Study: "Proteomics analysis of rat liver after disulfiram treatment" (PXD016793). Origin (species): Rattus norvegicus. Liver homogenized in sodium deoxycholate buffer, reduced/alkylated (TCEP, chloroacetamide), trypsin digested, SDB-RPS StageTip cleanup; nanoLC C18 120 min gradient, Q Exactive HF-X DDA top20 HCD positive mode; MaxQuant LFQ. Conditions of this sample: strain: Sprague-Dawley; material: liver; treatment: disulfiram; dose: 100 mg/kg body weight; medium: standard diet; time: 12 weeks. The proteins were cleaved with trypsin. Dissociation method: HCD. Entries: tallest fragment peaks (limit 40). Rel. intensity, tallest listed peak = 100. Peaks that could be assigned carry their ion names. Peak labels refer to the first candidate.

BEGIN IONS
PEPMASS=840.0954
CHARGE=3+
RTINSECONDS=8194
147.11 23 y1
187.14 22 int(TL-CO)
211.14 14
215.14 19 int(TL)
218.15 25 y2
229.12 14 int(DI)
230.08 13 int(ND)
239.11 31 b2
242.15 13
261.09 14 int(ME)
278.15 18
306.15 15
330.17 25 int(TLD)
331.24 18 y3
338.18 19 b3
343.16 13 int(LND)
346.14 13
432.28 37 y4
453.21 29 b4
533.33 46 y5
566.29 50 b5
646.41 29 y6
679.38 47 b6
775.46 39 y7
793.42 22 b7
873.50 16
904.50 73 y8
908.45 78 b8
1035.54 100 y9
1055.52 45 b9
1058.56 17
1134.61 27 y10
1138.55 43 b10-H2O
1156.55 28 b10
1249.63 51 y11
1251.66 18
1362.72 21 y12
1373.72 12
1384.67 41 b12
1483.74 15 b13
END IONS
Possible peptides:
1) THVDILNDFTLDVMEELTTLAK (confidence 0.99)
PTMs: none
Theoretical neutral mass: 2517.2673 Da
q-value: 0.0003
Taxon: Rattus norvegicus
Order not fixed by the main ion series: T1-H2